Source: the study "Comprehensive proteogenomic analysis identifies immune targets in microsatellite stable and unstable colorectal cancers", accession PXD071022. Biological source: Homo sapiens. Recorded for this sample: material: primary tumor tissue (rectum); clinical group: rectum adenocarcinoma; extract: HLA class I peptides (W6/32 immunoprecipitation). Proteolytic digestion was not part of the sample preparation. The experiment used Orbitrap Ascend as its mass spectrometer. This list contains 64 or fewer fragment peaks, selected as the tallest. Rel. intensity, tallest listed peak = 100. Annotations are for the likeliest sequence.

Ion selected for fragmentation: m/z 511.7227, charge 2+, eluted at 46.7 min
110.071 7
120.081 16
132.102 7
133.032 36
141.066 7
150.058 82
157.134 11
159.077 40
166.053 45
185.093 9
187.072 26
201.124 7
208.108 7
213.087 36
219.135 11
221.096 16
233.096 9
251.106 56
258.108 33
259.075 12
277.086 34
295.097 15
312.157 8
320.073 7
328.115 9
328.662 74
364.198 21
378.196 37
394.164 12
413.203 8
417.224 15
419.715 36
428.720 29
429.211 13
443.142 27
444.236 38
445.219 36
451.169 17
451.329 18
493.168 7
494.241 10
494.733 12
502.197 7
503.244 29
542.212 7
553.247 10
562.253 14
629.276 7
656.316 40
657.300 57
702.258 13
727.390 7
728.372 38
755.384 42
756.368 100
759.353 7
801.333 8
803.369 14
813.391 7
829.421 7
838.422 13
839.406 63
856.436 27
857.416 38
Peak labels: 166.053 (y1 +M[+15.9949]) | 295.097 (y2 +E) | 394.164 (y3 +V) | 187.072 (b2 +DA) | 258.108 (b3 +A) | 629.276 (b6 +IEE) | 277.086 (y2-H2O) | 159.077 (a2)
Leading candidate: DAAIEEVEM[+15.9949]
How sure: 90%
Modified residues: oxidation on M9
Bonds covered: 5 of 8
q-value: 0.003
Protein match: YLP motif-containing protein 1 (YLPM1, P49750)
Observed mass: 1021.431 Da
Residues whose order the peaks leave open: D1-A2, I4-E6